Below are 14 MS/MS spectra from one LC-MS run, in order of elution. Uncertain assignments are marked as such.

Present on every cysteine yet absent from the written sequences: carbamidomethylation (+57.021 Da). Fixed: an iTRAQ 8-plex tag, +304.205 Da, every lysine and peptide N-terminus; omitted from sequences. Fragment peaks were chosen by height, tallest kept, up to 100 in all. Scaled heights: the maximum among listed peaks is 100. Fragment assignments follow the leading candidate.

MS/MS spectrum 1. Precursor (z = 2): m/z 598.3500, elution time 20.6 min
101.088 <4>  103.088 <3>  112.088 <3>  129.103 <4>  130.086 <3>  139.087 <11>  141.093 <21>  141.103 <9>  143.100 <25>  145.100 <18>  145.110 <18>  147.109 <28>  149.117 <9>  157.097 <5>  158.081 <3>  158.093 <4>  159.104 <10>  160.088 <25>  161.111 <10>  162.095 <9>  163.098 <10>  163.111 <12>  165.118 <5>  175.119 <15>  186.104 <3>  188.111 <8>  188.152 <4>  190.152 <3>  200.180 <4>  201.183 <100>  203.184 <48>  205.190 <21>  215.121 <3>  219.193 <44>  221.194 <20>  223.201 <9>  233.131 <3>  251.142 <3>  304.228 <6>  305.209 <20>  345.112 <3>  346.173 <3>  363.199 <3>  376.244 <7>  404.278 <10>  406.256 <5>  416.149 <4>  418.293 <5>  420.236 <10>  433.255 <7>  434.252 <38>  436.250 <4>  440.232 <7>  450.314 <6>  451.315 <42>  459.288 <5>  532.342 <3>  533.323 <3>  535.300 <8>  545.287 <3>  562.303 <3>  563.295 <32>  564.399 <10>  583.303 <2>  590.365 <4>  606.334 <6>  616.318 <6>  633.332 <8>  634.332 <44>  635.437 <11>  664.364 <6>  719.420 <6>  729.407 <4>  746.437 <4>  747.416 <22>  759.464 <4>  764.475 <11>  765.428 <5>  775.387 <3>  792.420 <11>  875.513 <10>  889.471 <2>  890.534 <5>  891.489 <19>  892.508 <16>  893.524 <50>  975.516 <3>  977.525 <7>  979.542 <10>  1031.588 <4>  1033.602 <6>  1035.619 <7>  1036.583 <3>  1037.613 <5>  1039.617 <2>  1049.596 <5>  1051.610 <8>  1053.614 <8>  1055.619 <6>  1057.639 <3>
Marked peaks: y1 +R at 175.119; y3 +TS at 363.199; y6 +STI at 664.364; y7 +Q at 792.420; b1 +V at 404.278; b2 +Q at 532.342; y1-17 at 158.093; y3-17 at 346.173; y7-17 at 775.387; imm(R-17) at 112.088
Interpretation: VQSTITSR (long shot)

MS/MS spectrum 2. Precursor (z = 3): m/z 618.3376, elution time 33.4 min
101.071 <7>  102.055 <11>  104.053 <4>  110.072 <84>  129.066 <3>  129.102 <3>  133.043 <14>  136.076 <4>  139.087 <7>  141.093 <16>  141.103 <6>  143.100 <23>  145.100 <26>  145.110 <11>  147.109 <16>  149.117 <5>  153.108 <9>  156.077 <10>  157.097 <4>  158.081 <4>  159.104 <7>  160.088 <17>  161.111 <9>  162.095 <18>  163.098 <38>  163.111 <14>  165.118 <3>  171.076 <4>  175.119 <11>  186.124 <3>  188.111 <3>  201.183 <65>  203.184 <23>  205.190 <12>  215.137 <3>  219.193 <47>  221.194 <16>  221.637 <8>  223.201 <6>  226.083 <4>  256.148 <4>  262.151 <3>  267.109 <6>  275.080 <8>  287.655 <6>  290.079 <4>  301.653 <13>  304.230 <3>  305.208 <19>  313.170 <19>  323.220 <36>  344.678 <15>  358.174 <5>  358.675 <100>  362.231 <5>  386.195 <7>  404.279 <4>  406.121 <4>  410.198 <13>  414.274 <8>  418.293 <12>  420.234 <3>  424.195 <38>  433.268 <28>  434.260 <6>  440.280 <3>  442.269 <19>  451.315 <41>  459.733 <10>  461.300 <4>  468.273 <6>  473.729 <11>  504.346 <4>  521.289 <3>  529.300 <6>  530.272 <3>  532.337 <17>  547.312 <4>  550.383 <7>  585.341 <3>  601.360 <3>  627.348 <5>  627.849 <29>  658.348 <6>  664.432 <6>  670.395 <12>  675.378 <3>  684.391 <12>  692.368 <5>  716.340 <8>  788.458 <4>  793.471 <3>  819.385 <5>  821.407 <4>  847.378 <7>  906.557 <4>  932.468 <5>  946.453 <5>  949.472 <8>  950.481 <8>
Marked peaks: -
Interpretation: none found

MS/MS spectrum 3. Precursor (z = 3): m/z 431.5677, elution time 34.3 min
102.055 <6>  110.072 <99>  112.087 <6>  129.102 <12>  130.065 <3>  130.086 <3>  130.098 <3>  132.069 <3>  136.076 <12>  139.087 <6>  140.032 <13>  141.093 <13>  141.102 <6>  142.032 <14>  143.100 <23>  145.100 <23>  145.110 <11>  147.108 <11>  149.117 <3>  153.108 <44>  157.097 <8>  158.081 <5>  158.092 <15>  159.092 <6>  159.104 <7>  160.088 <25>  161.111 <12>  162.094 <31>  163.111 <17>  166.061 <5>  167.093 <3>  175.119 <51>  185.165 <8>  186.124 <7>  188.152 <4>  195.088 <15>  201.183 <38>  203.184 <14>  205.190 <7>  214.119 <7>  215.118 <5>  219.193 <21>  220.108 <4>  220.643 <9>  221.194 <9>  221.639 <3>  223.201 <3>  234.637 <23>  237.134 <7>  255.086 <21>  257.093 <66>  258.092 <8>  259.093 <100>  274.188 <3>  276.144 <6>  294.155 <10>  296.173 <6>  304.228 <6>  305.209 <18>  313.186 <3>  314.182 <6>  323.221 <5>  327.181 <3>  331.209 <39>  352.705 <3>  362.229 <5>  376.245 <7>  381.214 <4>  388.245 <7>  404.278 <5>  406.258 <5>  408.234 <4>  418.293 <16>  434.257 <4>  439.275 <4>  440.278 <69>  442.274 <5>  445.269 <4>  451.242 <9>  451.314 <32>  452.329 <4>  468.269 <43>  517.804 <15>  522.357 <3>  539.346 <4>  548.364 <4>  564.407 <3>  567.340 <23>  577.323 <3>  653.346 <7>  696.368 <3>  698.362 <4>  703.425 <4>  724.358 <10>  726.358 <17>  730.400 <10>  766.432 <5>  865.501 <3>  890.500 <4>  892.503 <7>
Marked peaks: -
Interpretation: no peptide assigned

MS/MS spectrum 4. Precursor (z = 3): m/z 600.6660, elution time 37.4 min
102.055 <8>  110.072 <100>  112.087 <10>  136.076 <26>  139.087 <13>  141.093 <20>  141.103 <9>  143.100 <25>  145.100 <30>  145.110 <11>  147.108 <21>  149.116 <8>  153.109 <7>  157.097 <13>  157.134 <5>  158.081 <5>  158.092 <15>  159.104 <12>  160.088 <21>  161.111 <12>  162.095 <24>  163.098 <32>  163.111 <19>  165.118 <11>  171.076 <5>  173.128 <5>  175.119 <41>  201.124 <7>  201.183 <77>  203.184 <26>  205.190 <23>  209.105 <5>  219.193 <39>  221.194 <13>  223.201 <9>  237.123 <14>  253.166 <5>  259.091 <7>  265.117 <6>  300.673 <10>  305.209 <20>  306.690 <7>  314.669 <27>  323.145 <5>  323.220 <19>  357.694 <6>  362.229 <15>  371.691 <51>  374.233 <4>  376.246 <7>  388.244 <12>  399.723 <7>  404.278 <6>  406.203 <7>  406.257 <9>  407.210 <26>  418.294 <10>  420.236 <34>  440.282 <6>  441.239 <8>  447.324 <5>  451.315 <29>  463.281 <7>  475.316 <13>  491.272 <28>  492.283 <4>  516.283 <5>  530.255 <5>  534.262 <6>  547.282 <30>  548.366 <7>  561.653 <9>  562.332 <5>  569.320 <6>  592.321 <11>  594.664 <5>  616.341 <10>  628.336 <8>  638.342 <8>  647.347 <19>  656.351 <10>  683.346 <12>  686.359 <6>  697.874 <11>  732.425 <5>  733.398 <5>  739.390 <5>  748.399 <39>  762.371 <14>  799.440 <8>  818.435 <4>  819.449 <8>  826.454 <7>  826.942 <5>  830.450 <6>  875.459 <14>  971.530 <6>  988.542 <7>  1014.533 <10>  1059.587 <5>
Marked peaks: y1 +R at 175.119; y5 at 547.282; y10^2 at 516.283; y12^2 +SL at 616.341; y13^2 +Y at 697.874; b1 +T at 406.257; b2 +Y at 569.320; b3 +S at 656.351; b5 +LG at 826.454; y1-17 at 158.092; y5-17 at 530.255; y6-17 at 686.359; y7-17 at 799.440; y10-17 at 1014.533; b3-18 at 638.342; precursor-18^3 at 594.664; imm(R-17) at 112.087; imm(Y) at 136.076
Interpretation: TYSLGSALRPSTSR (very likely)

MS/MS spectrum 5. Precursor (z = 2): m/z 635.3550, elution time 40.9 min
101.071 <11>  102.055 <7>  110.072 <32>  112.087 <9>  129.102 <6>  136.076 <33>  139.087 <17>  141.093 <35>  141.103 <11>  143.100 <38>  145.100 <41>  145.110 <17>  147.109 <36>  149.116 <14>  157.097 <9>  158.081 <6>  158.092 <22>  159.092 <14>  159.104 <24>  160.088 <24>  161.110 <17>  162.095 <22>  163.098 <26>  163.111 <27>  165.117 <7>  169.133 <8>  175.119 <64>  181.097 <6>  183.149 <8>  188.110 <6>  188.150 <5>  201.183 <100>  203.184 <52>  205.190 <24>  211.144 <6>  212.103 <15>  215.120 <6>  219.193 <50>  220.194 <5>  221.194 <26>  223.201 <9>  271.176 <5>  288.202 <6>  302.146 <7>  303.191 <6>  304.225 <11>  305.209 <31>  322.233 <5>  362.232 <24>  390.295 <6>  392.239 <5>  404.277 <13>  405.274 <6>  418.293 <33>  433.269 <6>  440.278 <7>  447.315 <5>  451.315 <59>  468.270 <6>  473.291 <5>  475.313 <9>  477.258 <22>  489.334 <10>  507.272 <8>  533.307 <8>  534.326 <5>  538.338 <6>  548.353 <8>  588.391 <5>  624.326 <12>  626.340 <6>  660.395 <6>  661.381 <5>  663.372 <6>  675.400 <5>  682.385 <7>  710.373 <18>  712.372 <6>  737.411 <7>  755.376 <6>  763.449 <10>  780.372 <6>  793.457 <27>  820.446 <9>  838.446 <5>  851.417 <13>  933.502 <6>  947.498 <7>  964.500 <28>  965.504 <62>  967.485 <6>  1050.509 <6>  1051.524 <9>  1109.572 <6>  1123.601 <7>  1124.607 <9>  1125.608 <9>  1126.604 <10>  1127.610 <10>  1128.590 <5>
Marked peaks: y1 +R at 175.119; y5 at 533.307; y7 +FI at 793.457; b1 +G at 362.232; b2 +D at 477.258; b3 +F at 624.326; b4 +I at 737.411; b5 +T at 838.446; y1-17 at 158.092; y3-17 at 302.146; b5-18 at 820.446; imm(R-17) at 112.087; intact tag at 305.209
Interpretation: GDFITIGSR (likely)

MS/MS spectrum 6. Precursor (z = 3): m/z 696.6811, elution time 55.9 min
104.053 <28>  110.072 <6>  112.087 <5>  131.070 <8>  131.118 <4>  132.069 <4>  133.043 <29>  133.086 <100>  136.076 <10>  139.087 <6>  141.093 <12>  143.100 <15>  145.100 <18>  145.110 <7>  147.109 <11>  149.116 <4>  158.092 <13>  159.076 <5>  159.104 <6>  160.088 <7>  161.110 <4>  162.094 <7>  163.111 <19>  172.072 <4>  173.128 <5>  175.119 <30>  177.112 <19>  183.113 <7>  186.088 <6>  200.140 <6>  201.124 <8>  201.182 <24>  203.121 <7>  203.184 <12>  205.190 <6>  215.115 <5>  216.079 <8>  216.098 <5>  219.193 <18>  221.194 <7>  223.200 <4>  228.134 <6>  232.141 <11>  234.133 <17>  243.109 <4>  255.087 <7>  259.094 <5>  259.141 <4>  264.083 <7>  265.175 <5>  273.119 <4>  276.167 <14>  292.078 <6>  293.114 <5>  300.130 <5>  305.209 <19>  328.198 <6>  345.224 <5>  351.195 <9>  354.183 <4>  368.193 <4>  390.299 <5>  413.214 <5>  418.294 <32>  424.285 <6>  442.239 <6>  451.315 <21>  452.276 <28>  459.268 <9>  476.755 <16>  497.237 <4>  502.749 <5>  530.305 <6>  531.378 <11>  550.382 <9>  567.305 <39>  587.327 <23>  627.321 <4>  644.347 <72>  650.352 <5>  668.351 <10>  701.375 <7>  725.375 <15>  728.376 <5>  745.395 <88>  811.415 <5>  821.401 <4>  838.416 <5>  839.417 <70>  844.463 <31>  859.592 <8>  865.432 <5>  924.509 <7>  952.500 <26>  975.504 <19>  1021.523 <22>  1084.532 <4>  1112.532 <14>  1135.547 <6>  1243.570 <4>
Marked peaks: -
Interpretation: no reliable match

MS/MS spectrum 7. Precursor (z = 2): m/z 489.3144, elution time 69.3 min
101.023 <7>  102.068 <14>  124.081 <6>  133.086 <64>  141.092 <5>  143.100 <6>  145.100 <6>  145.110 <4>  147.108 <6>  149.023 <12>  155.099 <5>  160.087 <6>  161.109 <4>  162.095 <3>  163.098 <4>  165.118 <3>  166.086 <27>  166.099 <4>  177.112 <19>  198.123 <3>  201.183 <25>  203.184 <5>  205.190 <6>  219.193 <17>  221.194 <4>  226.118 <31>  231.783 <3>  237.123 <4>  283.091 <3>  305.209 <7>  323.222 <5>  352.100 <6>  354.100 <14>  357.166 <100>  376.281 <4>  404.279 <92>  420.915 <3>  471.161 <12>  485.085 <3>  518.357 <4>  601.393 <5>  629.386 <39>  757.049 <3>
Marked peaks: -
Interpretation: no reliable match

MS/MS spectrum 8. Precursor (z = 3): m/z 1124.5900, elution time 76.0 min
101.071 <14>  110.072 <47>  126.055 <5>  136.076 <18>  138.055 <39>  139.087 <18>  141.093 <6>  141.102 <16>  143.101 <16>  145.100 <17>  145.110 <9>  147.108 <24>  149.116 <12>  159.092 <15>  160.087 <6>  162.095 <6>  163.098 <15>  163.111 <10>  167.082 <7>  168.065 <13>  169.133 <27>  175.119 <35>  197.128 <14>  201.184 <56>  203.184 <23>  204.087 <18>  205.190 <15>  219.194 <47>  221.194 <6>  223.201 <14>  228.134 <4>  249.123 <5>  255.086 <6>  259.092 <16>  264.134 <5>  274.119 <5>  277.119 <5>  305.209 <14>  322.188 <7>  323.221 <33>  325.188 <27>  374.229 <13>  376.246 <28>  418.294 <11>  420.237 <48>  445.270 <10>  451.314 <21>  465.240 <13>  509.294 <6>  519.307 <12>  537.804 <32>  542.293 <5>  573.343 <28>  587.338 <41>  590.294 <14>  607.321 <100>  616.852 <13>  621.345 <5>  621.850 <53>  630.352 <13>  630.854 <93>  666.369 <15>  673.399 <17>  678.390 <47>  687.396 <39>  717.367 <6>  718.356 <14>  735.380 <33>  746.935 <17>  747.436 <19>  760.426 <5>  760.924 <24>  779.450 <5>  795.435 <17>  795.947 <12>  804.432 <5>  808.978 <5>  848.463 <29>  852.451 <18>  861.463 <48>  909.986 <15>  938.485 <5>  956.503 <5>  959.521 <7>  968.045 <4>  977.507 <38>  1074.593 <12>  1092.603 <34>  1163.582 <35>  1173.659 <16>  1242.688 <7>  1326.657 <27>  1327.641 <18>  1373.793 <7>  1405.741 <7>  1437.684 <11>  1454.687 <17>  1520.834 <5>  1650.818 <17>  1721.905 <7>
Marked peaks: -
Interpretation: not identified

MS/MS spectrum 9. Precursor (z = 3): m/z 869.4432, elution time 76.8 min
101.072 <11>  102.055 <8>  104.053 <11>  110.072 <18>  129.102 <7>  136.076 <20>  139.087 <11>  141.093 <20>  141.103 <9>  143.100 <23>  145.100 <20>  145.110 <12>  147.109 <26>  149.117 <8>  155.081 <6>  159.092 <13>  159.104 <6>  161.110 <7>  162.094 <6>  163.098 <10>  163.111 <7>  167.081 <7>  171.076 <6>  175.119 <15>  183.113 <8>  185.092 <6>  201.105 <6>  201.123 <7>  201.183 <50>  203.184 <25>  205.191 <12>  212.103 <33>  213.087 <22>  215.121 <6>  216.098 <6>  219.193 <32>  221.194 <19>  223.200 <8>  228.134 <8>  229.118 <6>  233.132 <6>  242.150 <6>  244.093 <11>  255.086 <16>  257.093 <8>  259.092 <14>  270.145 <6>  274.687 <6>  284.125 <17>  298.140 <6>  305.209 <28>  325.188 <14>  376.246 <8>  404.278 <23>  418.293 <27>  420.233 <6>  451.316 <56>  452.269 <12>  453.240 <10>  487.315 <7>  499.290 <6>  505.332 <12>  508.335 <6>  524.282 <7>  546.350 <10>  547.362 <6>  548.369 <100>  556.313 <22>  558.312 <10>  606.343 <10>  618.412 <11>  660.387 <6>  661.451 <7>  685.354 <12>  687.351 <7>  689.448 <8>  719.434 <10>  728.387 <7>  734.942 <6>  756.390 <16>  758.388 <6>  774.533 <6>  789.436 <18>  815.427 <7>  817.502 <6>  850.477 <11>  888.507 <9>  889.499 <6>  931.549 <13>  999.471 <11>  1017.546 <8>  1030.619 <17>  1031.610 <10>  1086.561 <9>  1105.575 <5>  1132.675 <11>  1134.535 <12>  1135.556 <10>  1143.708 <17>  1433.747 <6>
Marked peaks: -
Interpretation: no peptide assigned

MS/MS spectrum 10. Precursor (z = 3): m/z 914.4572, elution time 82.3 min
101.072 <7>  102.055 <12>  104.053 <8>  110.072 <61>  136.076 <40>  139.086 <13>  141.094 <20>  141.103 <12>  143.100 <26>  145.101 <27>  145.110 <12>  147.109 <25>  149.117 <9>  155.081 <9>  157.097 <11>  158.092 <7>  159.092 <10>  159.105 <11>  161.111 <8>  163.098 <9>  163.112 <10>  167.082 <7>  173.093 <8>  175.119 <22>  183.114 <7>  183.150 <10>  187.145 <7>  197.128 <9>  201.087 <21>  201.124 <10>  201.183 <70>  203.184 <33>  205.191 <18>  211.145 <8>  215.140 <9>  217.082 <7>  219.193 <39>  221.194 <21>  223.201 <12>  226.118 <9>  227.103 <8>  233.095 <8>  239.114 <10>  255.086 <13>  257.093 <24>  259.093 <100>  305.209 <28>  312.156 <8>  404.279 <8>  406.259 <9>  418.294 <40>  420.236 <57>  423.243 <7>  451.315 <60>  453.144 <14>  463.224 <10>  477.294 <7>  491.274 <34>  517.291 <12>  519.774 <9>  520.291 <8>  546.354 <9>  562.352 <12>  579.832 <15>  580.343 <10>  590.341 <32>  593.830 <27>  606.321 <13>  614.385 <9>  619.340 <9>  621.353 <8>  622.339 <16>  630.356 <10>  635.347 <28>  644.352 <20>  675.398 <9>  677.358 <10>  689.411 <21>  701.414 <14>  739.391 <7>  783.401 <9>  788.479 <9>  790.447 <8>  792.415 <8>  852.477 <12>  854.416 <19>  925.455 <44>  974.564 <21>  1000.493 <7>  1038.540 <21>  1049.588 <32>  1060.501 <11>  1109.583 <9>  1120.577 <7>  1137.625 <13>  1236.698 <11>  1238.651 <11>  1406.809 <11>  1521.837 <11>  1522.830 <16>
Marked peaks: -
Interpretation: unassigned

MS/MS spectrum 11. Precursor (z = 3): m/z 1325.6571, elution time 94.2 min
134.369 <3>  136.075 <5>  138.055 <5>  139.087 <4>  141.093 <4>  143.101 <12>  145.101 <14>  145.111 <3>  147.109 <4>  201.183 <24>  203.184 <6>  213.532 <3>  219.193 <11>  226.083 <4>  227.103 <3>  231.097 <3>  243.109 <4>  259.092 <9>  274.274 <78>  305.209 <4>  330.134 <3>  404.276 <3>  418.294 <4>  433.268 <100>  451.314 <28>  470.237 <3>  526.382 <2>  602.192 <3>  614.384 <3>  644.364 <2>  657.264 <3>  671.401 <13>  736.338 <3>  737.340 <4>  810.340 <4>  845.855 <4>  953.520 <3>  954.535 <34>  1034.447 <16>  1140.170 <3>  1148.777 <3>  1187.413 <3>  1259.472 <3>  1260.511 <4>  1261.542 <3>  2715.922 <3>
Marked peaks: -
Interpretation: none found

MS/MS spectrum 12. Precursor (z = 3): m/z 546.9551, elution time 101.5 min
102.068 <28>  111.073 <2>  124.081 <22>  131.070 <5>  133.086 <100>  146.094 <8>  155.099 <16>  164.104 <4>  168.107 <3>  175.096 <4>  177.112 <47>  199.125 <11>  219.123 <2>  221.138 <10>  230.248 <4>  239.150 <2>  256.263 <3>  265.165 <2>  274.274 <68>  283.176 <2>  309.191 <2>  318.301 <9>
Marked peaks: -
Interpretation: unknown

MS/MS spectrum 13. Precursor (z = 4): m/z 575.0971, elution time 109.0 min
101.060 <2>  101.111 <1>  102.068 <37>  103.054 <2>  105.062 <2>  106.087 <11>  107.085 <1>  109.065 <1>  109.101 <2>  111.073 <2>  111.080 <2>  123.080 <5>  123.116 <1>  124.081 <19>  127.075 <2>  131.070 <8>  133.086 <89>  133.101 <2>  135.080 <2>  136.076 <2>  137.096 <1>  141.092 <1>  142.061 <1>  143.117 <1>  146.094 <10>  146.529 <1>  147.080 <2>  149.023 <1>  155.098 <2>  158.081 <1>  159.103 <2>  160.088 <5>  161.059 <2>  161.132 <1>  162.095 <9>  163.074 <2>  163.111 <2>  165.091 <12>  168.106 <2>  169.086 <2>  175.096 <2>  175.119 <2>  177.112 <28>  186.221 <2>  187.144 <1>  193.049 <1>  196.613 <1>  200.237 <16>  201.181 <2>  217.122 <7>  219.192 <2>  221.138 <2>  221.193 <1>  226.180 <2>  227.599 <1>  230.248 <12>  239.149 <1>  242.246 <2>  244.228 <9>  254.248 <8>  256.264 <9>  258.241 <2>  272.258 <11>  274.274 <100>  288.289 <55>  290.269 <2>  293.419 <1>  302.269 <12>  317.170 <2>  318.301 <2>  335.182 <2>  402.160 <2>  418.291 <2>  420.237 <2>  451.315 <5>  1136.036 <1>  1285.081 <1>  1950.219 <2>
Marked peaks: -
Interpretation: no peptide assigned

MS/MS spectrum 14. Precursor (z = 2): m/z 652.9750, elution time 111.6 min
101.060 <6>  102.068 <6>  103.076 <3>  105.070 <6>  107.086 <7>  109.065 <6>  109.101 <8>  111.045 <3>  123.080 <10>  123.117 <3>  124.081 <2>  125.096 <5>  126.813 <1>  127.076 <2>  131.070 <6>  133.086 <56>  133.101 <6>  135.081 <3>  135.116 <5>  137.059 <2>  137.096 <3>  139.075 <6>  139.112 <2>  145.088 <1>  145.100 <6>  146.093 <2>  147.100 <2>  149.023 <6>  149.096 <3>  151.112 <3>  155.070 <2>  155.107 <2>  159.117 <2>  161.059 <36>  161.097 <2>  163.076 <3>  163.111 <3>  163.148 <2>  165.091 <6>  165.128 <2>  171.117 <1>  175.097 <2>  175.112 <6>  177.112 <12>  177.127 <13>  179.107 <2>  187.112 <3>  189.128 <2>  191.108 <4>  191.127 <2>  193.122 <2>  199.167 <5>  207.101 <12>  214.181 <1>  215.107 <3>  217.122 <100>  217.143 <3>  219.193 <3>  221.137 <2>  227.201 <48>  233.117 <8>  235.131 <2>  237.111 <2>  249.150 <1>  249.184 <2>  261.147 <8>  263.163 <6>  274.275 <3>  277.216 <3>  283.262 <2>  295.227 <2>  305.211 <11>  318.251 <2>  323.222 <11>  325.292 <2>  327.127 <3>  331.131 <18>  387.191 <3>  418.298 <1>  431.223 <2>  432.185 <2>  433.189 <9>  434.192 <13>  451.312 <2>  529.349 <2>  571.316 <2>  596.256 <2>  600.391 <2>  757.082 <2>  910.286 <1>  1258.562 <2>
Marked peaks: -
Interpretation: unknown

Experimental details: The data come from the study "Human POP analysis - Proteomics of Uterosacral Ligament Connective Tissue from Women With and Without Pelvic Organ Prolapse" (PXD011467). The sample material stems from Homo sapiens. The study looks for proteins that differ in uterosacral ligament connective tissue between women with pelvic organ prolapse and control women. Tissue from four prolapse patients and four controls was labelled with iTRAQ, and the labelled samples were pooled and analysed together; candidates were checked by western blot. Experimental condition: material: uterosacral ligament connective tissue. The digestion used trypsin. The spectra were recorded on Q Exactive.